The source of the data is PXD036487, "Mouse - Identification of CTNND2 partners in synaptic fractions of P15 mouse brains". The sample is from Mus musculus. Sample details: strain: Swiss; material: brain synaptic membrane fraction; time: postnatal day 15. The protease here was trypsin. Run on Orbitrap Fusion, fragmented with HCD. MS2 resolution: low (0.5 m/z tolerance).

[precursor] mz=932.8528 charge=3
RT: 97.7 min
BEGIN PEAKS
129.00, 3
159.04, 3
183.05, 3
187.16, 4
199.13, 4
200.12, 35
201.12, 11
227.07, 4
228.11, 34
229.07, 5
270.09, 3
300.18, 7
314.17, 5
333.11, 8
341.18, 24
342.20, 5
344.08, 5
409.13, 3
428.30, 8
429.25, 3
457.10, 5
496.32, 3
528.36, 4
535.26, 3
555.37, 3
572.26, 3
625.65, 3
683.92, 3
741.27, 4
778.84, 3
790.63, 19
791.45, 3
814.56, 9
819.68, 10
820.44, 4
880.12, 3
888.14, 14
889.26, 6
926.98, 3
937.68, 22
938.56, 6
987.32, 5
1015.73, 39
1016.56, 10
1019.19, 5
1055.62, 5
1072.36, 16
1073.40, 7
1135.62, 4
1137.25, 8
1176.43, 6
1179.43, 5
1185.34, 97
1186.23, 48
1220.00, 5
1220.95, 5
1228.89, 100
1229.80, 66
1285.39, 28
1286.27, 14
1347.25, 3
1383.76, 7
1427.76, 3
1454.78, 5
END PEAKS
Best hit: NLISPELGVVFFNVPDKLRLPDASR (high)
PTMs: none | Formula: C128H206N34O36 | Calculated mass: 2795.5334 Da | Explained intensity: 60% | Bond coverage: 11 of 24 | Taxon: Mus musculus
Fragment ions: 200.12: a2, 228.11: b2, 333.11: y3, 341.18: b3, 428.30: b4, 429.25: b4 isotope, 683.92: y12(2+), 790.63: y21(3+), 814.56: y7 or y14(2+), 819.68: y22(3+), 888.14: y15(2+), 937.68: y16(2+), 987.32: y17(2+), 1015.73: y18(2+), 1055.62: y9, 1072.36: y19(2+), 1185.34: y21(2+), 1228.89: y22(2+), 1285.39: y23(2+)